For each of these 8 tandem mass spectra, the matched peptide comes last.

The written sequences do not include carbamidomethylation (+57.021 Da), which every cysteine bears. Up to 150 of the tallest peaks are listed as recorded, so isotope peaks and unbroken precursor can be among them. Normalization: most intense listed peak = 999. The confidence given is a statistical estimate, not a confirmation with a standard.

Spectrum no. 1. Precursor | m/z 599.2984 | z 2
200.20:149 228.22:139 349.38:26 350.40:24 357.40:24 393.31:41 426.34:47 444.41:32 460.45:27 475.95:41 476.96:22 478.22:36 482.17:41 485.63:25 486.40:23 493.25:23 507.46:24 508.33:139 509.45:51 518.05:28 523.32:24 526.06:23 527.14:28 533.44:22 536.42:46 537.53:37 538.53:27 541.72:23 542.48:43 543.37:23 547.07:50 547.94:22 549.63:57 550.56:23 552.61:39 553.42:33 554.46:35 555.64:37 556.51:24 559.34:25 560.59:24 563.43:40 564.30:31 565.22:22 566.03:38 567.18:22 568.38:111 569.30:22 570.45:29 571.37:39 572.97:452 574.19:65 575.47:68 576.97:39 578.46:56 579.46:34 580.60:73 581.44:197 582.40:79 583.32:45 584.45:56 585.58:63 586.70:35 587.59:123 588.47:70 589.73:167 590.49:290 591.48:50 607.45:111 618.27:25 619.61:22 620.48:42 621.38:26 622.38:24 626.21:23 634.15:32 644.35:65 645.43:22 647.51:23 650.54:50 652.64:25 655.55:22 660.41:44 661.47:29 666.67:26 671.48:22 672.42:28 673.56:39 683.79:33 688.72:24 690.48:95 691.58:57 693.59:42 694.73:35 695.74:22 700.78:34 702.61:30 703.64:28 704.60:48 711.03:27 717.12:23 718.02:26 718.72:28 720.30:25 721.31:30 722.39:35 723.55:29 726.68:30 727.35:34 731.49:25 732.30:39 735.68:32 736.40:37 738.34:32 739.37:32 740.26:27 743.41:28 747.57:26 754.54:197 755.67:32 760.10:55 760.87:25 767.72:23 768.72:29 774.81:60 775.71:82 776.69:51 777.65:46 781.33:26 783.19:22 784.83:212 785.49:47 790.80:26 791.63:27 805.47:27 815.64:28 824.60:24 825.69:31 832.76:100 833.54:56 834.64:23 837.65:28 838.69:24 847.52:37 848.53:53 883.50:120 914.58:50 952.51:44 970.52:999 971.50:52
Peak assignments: 393.31 (y3), 508.33 (y4), 607.45 (y5), 754.54 (y6), 883.50 (y7), 970.52 (y8), 228.22 (b2), 690.48 (b6), 805.47 (b7), 672.42 (b6-H2O), 200.20 (a2), 590.49 (precursor-H2O^2), 509.45 (y4 iso1), 755.67 (y6 iso1), 971.50 (y8 iso1)
What it could be:
  NISEFVDFAR	confident
Modified residues: none
Share of listed intensity explained: 30%
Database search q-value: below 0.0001
Neutral mass: 1196.582 Da

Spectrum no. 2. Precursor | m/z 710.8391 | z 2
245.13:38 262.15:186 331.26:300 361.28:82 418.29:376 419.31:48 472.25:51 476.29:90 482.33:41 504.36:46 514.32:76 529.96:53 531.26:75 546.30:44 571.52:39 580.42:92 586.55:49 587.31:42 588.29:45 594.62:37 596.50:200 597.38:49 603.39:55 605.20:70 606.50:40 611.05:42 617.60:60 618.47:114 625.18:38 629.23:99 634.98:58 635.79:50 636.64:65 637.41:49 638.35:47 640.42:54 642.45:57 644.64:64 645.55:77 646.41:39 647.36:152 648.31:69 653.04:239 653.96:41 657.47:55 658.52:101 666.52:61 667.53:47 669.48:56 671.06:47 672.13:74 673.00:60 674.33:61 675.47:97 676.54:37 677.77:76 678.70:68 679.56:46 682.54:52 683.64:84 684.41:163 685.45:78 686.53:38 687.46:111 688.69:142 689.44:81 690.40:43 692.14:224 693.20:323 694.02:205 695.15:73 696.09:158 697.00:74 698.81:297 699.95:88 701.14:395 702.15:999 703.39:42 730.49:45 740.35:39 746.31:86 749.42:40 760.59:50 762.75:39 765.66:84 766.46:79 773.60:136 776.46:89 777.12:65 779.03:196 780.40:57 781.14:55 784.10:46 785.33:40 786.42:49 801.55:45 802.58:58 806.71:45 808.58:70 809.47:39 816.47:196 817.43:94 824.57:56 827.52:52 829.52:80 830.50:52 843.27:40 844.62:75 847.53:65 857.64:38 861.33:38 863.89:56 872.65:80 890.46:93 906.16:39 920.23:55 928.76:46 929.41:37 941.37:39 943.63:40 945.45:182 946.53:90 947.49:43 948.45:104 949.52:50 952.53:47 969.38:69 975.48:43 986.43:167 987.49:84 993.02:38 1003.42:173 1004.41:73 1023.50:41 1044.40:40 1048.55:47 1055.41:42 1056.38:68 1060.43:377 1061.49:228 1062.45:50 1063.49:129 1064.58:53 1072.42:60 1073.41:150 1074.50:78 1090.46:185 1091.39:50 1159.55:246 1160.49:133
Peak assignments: 331.26 (y3), 418.29 (y4), 531.26 (y5), 816.47 (y8), 945.45 (y9), 1060.43 (y10), 1159.55 (y11), 580.42 (y11^2), 262.15 (b2), 361.28 (b3), 476.29 (b4), 605.20 (b5), 890.46 (b8), 1003.42 (b9), 1090.46 (b10), 514.32 (y5-NH3), 245.13 (b2-NH3), 588.29 (b5-NH3), 986.43 (b9-NH3), 1072.42 (b10-H2O), 1073.41 (b10-NH3), 702.15 (precursor-H2O^2), 419.31 (y4 iso1), 817.43 (y8 iso1), 946.53 (y9 iso1), 987.49 (b9-NH3 iso1), 1004.41 (b9 iso1), 1061.49 (y10 iso1), 1074.50 (b10-NH3 iso1), 1091.39 (b10 iso1), 1160.49 (y11 iso1)
What it could be:
  FNVDENGNLSPSK	confident
Modified residues: none
Share of listed intensity explained: 37%
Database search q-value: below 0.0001
Neutral mass: 1419.664 Da

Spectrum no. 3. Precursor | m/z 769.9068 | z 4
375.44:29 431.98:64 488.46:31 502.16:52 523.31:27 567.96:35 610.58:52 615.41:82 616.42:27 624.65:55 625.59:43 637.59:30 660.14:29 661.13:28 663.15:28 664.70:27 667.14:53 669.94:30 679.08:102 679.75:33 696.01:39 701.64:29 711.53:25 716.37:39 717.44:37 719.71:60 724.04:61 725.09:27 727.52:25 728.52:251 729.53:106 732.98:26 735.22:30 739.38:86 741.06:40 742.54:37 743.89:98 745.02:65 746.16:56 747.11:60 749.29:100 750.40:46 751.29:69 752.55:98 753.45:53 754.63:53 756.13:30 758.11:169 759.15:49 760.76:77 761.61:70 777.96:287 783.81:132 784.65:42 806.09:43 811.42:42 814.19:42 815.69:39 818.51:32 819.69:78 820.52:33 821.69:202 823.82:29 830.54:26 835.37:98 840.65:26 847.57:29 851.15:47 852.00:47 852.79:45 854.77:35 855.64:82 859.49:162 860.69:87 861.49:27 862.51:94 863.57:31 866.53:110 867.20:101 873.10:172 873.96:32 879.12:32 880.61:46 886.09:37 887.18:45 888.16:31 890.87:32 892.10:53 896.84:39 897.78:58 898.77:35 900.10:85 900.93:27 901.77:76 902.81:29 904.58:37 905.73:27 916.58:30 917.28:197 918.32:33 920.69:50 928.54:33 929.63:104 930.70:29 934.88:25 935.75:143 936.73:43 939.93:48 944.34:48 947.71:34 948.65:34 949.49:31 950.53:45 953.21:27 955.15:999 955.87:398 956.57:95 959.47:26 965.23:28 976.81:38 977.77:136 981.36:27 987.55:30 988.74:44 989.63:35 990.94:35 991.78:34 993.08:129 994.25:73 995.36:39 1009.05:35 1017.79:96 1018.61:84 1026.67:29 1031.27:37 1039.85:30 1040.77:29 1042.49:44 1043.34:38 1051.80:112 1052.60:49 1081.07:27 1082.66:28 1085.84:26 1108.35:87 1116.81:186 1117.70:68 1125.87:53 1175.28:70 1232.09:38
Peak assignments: 615.41 (y5), 728.52 (y6), 873.10 (y15^2), 929.63 (y16^2), 1051.80 (y18^2), 1108.35 (y19^2), 739.38 (y19^3), 523.31 (b5), 749.29 (b7), 862.51 (b8), 1017.79 (b18^2), 821.69 (b22^3), 859.49 (b23^3), 977.77 (b26^3), 616.42 (y5 iso1), 729.53 (y6 iso1), 750.40 (b7 iso1), 863.57 (b8 iso1)
What it could be:
  HAVTNPEILDELDIDEETKSVLLQNIK	confident
Modified residues: none
Share of listed intensity explained: 19%
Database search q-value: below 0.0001
Neutral mass: 3075.598 Da

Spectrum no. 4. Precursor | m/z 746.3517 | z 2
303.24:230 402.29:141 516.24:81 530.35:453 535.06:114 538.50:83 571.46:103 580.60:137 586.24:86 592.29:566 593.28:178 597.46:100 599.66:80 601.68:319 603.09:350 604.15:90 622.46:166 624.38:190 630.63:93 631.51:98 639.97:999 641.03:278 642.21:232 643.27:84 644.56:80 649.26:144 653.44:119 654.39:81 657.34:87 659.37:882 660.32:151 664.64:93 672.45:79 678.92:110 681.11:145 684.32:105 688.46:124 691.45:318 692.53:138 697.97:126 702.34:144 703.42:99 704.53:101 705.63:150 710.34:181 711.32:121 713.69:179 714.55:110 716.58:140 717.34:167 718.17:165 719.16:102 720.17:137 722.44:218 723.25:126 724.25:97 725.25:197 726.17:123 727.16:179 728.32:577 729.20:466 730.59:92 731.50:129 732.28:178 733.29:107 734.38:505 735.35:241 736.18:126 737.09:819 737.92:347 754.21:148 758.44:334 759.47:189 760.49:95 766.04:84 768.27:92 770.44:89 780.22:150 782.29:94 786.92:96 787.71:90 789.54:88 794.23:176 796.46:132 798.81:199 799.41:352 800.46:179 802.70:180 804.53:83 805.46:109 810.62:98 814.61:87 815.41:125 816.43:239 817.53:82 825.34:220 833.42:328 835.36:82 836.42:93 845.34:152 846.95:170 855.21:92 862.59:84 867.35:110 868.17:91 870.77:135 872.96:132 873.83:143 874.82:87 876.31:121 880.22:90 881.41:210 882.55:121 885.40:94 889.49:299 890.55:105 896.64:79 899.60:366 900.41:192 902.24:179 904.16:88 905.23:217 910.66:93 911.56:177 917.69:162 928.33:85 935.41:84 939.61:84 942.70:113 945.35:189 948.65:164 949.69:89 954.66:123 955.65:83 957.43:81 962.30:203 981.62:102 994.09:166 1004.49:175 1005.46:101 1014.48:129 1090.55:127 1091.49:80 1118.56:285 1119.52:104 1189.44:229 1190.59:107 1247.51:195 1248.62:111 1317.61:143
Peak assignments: 303.24 (y2), 402.29 (y3), 530.35 (y4), 659.37 (y5), 758.44 (y6), 889.49 (y7), 1004.49 (y8), 1118.56 (y9), 1247.51 (y10), 734.38 (b6), 833.42 (b7), 1090.55 (b9), 1317.61 (b11), 586.24 (b5-NH3), 717.34 (b6-NH3), 815.41 (b7-H2O), 737.09 (precursor-H2O^2), 660.32 (y5 iso1), 735.35 (b6 iso1), 759.47 (y6 iso1), 890.55 (y7 iso1), 1005.46 (y8 iso1), 1091.49 (b9 iso1), 1119.52 (y9 iso1), 1248.62 (y10 iso1)
What it could be:
  MIENDMVEQVQR	confident
Modified residues: none
Share of listed intensity explained: 25%
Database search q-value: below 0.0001
Neutral mass: 1490.689 Da

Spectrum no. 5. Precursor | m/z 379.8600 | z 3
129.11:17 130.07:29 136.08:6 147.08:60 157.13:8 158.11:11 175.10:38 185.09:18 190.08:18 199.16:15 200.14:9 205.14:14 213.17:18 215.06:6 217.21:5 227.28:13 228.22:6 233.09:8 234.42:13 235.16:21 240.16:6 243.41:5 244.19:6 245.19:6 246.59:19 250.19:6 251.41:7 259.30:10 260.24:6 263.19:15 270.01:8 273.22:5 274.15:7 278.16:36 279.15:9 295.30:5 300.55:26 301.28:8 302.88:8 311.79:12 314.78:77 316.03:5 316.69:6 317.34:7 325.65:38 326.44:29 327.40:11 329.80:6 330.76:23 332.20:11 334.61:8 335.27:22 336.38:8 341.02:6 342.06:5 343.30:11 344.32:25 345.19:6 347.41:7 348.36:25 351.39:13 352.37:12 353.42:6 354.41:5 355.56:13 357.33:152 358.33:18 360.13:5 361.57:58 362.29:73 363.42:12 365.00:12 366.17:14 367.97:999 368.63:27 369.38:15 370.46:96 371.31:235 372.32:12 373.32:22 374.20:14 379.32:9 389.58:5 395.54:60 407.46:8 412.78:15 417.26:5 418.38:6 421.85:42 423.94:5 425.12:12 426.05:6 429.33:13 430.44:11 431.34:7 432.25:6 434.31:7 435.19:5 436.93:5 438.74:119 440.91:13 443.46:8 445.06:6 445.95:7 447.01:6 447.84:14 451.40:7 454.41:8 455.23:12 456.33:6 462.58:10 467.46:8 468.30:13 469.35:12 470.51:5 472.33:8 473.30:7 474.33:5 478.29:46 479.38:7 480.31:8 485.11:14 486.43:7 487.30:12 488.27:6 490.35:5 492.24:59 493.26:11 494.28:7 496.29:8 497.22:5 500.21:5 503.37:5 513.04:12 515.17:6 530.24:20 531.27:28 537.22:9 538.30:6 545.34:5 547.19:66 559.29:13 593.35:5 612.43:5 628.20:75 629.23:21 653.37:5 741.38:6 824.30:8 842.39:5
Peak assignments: 147.08 (y1), 278.16 (y2), 492.24 (y4), 371.31 (b3), 372.32 (b3 iso1), 493.26 (y4 iso1)
What it could be:
  EKIDCLTMK	confident
Modified residues: only the fixed ones
Share of listed intensity explained: 11%
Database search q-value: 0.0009
Neutral mass: 1136.558 Da

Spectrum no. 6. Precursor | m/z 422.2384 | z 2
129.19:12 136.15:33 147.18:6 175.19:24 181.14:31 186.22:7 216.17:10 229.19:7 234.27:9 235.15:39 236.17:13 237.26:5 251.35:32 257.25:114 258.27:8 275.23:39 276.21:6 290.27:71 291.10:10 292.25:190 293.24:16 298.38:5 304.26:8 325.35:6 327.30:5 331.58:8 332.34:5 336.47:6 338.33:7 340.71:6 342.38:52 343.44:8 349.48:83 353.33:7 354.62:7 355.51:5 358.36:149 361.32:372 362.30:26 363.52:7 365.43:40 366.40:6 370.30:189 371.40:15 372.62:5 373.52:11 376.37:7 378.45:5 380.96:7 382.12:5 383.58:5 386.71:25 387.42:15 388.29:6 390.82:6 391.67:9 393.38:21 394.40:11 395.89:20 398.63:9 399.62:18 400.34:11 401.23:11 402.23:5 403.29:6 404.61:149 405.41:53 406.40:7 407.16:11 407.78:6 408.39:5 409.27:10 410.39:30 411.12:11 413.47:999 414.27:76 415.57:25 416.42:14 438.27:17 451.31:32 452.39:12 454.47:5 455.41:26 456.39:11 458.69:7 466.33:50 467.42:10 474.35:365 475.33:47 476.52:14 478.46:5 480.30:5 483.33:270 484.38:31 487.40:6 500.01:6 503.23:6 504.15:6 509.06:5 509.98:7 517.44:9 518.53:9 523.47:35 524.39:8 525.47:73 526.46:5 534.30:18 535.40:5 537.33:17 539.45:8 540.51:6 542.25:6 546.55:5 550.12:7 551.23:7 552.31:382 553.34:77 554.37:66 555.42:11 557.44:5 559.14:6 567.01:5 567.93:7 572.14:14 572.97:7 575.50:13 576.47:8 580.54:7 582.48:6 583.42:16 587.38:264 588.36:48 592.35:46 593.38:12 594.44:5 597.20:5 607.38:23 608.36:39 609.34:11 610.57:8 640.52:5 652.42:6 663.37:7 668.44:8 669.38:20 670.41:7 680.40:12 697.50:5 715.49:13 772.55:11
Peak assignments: 175.19 (y1), 290.27 (y2), 361.32 (y3), 474.35 (y4), 587.38 (y5), 358.36 (y6^2), 257.25 (b3), 370.30 (b4), 483.33 (b5), 554.37 (b6), 669.38 (b7), 349.48 (y6-H2O^2), 466.33 (b5-NH3), 455.41 (a5), 413.47 (precursor-H2O^2), 362.30 (y3 iso1), 371.40 (b4 iso1), 467.42 (b5-NH3 iso1), 475.33 (y4 iso1), 484.38 (b5 iso1), 555.42 (b6 iso1), 588.36 (y5 iso1), 670.41 (b7 iso1)
What it could be:
  AGQLLADR	confident
Modified residues: none
Share of listed intensity explained: 57%
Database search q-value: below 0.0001
Neutral mass: 842.462 Da

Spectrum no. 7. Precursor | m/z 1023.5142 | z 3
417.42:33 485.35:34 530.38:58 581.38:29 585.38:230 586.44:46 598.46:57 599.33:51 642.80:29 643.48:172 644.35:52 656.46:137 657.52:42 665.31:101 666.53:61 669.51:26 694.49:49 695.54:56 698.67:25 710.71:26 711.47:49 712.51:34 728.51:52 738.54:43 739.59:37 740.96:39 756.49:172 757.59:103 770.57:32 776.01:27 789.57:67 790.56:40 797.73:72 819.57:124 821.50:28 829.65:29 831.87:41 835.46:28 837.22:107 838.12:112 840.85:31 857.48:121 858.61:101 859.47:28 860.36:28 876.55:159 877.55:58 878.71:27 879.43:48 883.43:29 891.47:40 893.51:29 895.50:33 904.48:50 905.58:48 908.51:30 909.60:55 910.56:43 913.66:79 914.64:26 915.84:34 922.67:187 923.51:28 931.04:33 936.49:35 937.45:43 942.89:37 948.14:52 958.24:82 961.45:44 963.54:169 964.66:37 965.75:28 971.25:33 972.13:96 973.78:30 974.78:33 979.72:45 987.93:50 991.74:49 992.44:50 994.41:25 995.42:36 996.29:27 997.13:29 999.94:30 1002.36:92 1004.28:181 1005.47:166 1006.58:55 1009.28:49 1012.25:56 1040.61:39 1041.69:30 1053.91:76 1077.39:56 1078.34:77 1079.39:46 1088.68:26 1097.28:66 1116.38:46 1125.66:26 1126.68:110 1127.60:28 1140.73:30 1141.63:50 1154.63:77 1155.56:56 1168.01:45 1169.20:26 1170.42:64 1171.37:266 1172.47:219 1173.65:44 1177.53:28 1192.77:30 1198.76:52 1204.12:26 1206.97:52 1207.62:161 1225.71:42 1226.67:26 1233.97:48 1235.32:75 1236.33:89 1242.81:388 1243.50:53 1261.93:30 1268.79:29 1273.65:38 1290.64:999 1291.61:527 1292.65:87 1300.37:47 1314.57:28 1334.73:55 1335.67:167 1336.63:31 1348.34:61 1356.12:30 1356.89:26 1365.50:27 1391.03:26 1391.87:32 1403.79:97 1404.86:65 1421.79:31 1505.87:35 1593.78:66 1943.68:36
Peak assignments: 585.38 (y5), 656.46 (y6), 819.57 (y7), 876.55 (y8), 963.54 (y9), 1126.68 (y10), 1225.71 (y11), 958.24 (y17^2), 1421.79 (y25^2), 669.51 (b6), 1040.61 (b9), 1154.63 (b10), 1593.78 (b14), 922.67 (b16^2), 972.13 (b17^2), 1242.81 (b22^2), 1290.64 (b23^2), 895.50 (b8-NH3), 586.44 (y5 iso1), 657.52 (y6 iso1), 877.55 (y8 iso1), 964.66 (y9 iso1), 1041.69 (b9 iso1), 1127.60 (y10 iso1), 1155.56 (b10 iso1), 1226.67 (y11 iso1)
What it could be:
  LIVDEVNEQNPNDISYVYSGYAPLSIR	confident
Modified residues: none
Share of listed intensity explained: 31%
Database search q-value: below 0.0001
Neutral mass: 3067.521 Da

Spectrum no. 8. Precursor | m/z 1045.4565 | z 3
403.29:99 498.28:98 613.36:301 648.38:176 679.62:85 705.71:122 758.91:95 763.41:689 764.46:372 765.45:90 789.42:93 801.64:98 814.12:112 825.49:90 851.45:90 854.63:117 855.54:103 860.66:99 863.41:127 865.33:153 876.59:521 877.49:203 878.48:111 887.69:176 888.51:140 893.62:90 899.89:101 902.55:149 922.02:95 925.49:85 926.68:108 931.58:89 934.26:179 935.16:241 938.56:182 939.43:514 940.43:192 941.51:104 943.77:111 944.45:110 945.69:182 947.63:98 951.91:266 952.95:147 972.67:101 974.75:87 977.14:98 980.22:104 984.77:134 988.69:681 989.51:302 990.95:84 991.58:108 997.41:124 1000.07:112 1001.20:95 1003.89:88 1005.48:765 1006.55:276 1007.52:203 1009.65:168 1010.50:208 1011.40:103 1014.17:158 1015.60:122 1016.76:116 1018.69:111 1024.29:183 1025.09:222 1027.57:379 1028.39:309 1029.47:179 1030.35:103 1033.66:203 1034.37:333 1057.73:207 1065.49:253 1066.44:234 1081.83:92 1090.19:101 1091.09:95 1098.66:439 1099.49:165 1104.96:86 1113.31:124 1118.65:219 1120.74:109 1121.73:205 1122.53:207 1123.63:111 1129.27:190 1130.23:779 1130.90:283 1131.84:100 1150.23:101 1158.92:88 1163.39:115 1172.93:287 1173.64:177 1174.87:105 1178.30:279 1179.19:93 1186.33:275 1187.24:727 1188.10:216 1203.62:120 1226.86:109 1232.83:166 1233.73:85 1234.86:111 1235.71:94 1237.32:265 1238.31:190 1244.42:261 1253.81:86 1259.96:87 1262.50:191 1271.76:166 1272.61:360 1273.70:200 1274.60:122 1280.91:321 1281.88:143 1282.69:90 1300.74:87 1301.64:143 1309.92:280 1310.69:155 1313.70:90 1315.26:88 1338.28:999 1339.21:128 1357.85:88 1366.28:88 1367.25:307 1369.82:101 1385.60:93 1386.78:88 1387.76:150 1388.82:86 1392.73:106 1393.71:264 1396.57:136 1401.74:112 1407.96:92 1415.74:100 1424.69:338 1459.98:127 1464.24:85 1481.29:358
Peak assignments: 403.29 (y3), 648.38 (y5), 763.41 (y6), 876.59 (y7), 1005.48 (y8), 1118.65 (y9), 1098.66 (y18^2), 1392.73 (y23^2), 498.28 (b4), 613.36 (b5), 939.43 (b8), 814.12 (b14^2), 951.91 (b16^2), 1065.49 (b18^2), 1130.23 (b19^2), 764.46 (y6 iso1), 877.49 (y7 iso1), 940.43 (b8 iso1), 1006.55 (y8 iso1)
What it could be:
  HVNFDPNDPNMESEFENLELDNMDLR	confident
Modified residues: none
Share of listed intensity explained: 23%
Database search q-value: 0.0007
Neutral mass: 3133.348 Da

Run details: Sample from Magallana gigas. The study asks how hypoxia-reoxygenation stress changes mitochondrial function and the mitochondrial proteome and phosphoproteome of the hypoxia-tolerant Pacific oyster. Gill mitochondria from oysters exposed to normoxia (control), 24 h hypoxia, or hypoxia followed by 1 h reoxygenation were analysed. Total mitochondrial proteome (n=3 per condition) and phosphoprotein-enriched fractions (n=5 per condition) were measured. Digestion protease: trypsin. Low-resolution MS/MS; allow 0.5 m/z on fragment masses.